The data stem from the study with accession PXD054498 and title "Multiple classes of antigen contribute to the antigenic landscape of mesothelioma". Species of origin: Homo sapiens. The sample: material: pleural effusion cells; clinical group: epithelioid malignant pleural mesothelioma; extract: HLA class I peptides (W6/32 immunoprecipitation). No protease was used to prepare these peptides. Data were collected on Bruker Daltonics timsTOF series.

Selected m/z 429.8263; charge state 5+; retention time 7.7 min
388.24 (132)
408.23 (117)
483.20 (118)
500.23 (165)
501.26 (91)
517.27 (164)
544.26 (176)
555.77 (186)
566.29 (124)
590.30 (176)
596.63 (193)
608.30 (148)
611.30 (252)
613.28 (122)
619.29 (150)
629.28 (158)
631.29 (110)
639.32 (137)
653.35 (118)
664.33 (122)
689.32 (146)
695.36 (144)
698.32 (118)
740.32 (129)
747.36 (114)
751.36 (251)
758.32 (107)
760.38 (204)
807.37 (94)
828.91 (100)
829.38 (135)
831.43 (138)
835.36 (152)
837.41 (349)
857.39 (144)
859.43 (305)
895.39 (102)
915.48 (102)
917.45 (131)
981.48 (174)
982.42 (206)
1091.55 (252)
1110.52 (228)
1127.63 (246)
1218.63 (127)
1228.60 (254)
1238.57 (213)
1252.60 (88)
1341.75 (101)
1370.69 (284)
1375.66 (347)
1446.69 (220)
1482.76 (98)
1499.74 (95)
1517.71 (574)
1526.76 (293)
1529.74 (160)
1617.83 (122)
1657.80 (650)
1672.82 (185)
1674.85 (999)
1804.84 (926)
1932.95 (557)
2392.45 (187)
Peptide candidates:
  VIKMGVAAHKKSHEESHKE 0.99
PTMs: none
Chemical formula: C92H153N29O28S
Calculated monoisotopic mass: 2144.1161 Da
Error: -9.7 ppm
Share of listed intensity explained: 38%
Source protein: Protein S100-A8 (S100A8, P05109)
Organism: Homo sapiens
Precursor neutral mass: 2144.095 Da
Stretches of unproven order: V1-I2, G5-V6, S16-E19
Peak labels:
388.24 (132) ?
408.23 (117) int. AAHK
483.20 (118) y8-NH3++
500.23 (165) y4+
501.26 (91) ?
517.27 (164) ?
544.26 (176) ?
555.77 (186) y9++
566.29 (124) ?
590.30 (176) ?
596.63 (193) ?
608.30 (148) ?
611.30 (252) y5-H2O+
613.28 (122) ?
619.29 (150) ?
629.28 (158) y5+
631.29 (110) ?
639.32 (137) ?
653.35 (118) ?
664.33 (122) ?
689.32 (146) ?
695.36 (144) ?
698.32 (118) ?
740.32 (129) y6-H2O+
747.36 (114) ?
751.36 (251) ?
758.32 (107) y6+
760.38 (204) ?
807.37 (94) ?
828.91 (100) y15-NH3++
829.38 (135) ?
831.43 (138) ?
835.36 (152) ?
837.41 (349) y15++
857.39 (144) ?
859.43 (305) ?
895.39 (102) y7+
915.48 (102) ?
917.45 (131) ?
981.48 (174) ?
982.42 (206) y8+
1091.55 (252) ?
1110.52 (228) y9+
1127.63 (246) ?
1218.63 (127) ?
1228.60 (254) ?
1238.57 (213) y10+
1252.60 (88) ?
1341.75 (101) ?
1370.69 (284) ?
1375.66 (347) y11+
1446.69 (220) y12+
1482.76 (98) ?
1499.74 (95) y13-H2O+
1517.71 (574) y13+
1526.76 (293) ?
1529.74 (160) ?
1617.83 (122) ?
1657.80 (650) ?
1672.82 (185) ?
1674.85 (999) ?
1804.84 (926) y16+
1932.95 (557) y17+
2392.45 (187) ?